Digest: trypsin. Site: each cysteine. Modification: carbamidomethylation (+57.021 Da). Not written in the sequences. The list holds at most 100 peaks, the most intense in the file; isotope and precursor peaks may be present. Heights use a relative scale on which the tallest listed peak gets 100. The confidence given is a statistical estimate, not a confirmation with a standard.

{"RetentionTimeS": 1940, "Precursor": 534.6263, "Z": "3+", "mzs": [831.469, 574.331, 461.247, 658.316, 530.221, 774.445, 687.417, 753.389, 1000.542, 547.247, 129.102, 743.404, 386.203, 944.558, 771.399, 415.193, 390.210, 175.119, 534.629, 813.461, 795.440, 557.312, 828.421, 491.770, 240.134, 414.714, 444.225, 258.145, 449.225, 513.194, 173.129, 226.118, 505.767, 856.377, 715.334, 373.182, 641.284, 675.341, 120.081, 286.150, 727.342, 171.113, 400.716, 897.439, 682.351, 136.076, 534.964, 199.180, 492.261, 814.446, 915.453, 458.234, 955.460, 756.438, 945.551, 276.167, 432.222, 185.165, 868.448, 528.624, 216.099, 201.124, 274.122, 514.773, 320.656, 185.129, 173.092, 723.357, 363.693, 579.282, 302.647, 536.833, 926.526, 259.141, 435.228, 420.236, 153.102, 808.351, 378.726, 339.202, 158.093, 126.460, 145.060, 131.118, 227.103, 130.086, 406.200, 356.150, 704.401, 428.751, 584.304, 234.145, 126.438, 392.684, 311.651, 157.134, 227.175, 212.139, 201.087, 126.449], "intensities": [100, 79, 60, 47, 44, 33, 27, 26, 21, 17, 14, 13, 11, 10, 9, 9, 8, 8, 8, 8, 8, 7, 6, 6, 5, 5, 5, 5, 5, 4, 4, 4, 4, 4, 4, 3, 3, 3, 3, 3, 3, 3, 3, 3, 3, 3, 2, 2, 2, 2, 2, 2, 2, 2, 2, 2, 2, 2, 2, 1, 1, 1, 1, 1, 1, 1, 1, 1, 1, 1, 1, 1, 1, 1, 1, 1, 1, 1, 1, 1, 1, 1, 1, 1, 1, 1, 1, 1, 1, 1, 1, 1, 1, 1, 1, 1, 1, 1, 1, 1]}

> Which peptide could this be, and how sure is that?
REEDKLGSLLANTR - confident

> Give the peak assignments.
145.060 is int(GS), 157.134 is int(LA-CO), 158.093 is y1-NH3, 171.113 is int(LG), 173.129 is int(SL-CO), 175.119 is y1, 185.129 is int(LA), 199.180 is int(LL-CO), 201.124 is int(SL), 216.099 is int(NT), 227.175 is int(LL), 240.134 is int(LGS-H2O), 258.145 is int(LGS), 259.141 is y2-NH3, 276.167 is y2, 286.150 is b2, 320.656 is b5-H2O²⁺, 373.182 is y3-NH3, 378.726 is y7-H2O²⁺, 386.203 is b6²⁺, 390.210 is y3, 406.200 is b7-NH3²⁺, 414.714 is b7²⁺, 415.193 is b3, 444.225 is y4-NH3, 449.225 is b8-H2O²⁺, 458.234 is b8²⁺, 461.247 is y4, 505.767 is b9-H2O²⁺, 513.194 is b4-NH3, 514.773 is b9²⁺, 528.624 is prec-H2O³⁺, 530.221 is b4, 534.629 is prec³⁺, 534.964 is prec³⁺ isotope, 536.833 is y10²⁺, 574.331 is y5, 641.284 is b5-NH3, 658.316 is b5, 687.417 is y6, 743.404 is a6, 753.389 is b6-H2O, 756.438 is y7-H2O, 771.399 is b6, 774.445 is y7, 813.461 is y8-H2O, 814.446 is y8-NH3, 828.421 is b7, 831.469 is y8, 897.439 is b8-H2O, 915.453 is b8, 944.558 is y9

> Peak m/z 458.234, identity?
At m/z 458.234: b8²⁺, corresponding to the first 8 residues (REEDKLGS), charge 2+.

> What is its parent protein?
Structural maintenance of chromosomes protein (SMACR_01999, A0A8S8ZS30), residues 474 to 487.

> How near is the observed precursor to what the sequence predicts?
With a calculated m/z of 534.6250, the error comes to +2.4 ppm.